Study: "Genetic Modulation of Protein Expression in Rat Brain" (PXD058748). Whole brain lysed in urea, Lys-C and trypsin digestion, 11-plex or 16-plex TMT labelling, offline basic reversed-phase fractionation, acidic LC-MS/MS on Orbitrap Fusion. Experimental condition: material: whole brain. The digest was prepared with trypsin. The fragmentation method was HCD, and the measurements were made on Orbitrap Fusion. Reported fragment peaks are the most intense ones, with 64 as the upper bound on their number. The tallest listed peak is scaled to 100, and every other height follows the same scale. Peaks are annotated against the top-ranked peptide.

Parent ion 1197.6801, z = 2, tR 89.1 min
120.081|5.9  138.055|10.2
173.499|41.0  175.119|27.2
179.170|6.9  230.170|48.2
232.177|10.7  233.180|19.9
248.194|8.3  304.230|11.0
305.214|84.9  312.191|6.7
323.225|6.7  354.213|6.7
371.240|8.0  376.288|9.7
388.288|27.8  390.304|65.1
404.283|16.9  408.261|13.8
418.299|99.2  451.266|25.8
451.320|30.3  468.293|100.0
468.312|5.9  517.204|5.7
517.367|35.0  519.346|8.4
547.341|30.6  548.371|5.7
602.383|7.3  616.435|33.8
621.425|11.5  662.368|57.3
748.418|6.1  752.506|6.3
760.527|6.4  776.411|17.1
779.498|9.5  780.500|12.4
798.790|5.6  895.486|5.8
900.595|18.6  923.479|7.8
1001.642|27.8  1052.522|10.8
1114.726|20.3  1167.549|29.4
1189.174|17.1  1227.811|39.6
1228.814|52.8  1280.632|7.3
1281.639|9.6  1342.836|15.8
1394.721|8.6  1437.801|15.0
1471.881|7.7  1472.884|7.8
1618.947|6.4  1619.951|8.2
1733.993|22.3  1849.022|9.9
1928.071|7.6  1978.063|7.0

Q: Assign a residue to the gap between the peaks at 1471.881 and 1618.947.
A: That is a gap of 147.066, so it matches phenylalanine (F) (residue mass 147.068).

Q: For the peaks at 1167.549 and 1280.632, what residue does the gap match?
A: The spacing comes out at 113.083. That corresponds to leucine or isoleucine (L/I), residue mass 113.084.

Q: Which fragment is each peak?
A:
175.119  y1
371.240  y3
468.293  y4
900.595  y5
1001.642  y6
1114.726  y7
1227.811  y8
1342.836  y9
1471.881  y10
1618.947  y11
418.299  b1
547.341  b2
662.368  b3
776.411  b4
923.479  b5
1052.522  b6
1167.549  b7
1280.632  b8
354.213  y3-NH3
451.266  y4-NH3
390.304  a1
519.346  a2
748.418  a4
895.486  a5
1189.174  parent-NH3 2+
760.527  internal IITK[TMTpro]
120.081  imm F
305.214  intact tag
1228.814  y8 isotope
1281.639  b8 isotope
1472.884  y10 isotope
1619.951  y11 isotope

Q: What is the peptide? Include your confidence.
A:
1) [TMTpro]-IEDNFEDIITK[TMTpro]PPVR | 99%

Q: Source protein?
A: Cytoplasmic dynein 1 light intermediate chain 1 (Dync1li1, Q9QXU8), residues 345 to 359.

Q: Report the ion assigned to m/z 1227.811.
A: That's y8 at m/z 1227.811, in other words the last 8 residues (IITKPPVR), charge 1+.

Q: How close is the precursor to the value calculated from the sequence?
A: Error in ppm: +0.2 (calculated m/z 1197.6799).

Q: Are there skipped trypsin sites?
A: It has none.